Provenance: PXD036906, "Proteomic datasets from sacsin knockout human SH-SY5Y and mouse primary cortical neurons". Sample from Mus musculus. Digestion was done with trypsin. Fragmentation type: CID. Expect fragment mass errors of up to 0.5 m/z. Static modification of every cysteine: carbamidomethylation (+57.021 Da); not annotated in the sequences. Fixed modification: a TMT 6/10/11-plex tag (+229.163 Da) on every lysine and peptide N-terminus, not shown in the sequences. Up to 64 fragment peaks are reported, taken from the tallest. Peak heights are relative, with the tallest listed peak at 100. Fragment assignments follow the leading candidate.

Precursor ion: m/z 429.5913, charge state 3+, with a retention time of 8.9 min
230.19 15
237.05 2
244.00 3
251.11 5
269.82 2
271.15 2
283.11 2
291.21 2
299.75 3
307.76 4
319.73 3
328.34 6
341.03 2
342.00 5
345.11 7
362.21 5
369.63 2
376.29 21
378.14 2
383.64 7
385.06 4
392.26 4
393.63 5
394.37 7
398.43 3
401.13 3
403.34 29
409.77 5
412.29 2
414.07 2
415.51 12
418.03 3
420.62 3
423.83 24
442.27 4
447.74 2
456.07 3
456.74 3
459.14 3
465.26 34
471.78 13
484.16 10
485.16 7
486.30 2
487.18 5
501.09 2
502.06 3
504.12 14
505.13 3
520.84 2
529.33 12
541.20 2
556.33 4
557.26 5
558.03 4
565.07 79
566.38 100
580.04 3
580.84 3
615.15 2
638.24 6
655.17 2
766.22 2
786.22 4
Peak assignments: y1 +K 376.29, y2 +Q 504.12, y6 2+ 471.78, b2 +DR 501.09, b4 +PG 655.17, b2-NH3 484.16, p-H2O 3+ 423.83, y2 iso1 505.13
Proposed sequence: DRPGQQK
P(correct): 99%
Runners-up: none found
Elemental formula: C49[13C]8H97N15[15N]2O16; Explained intensity: 17%; Bonds covered: 5 of 6; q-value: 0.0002; From protein: Ncbp2 antisense 2 (head to head) (Ncbp2as2, A0A0J9YTR2); Position in protein: 83-89; Species: Mus musculus